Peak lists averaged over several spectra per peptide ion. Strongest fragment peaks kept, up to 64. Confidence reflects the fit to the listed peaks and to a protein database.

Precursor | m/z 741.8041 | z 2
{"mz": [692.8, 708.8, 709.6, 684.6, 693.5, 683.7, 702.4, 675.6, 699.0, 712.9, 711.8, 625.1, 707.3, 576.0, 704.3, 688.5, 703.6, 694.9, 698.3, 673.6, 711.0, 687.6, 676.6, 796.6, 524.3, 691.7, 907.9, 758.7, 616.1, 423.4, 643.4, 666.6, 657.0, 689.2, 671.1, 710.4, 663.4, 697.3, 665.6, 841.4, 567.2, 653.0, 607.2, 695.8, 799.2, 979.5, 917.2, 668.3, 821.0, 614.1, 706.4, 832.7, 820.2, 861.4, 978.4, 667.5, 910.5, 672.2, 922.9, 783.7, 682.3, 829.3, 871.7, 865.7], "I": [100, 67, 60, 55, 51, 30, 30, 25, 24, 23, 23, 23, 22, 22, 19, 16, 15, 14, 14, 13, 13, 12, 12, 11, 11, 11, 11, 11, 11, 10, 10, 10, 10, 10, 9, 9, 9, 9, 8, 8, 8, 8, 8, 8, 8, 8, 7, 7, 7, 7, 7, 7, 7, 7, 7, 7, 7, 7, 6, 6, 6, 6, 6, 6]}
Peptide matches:
- SFGNS(ph)NGNTTFTR, probability 0.85
- S(ph)FGNSNGNTTFTR, probability 0.10
The fragments leave the site open.
Mods: phosphorylation on S5
Chemical formula: C58H88N19O25P
Theoretical neutral mass: 1481.5936 Da
Matched intensity: 16%
Residues the ladder does not order: S1-S5, G7-T9, F11-R13
Peak labels (best match):
423.4: y3
524.3: y4
692.8: p-H3PO4++
796.6: y7
841.4: b8-NH3
861.4: b9-H3PO4
910.5: y8
979.5: y9-H3PO4

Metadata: Sample origin: Plasmodium falciparum. Method used for fragmentation: CID. Expect fragment mass errors of up to 0.5 m/z.